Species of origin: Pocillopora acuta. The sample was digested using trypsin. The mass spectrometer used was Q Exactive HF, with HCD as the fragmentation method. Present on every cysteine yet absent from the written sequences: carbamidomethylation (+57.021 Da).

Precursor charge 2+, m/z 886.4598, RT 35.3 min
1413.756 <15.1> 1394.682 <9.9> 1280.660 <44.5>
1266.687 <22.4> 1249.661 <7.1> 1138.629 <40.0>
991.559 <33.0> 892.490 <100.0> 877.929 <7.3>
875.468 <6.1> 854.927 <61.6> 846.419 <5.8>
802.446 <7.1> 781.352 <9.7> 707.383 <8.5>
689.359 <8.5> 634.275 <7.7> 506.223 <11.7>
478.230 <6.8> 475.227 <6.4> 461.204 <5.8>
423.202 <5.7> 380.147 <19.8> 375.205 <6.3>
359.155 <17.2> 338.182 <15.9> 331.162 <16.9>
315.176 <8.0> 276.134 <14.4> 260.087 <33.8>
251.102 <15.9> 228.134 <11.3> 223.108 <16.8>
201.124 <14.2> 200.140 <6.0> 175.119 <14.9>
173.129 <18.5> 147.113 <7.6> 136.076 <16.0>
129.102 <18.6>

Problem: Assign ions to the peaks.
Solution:
ion	m/z
Y immonium	136.076
y1	175.119
b3	260.087
int(FQ)	276.134
a4	331.162
y2	338.182
b4	359.155
int(VFQ)	375.205
int(FQF)	423.202
a5	478.230
b5	506.223
y11++	707.383
b7	781.352
y7-NH3	875.468
y7	892.490
y8	991.559
y9	1138.629
y10-NH3	1249.661
y10	1266.687
y11	1413.756

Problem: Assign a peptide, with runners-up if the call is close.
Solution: SGDVFQFVPTKVEYR (0.90)

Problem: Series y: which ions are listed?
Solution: y1, y2, y7, y8, y9, y10 and y11.

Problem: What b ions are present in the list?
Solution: b3, b4, b5 and b7.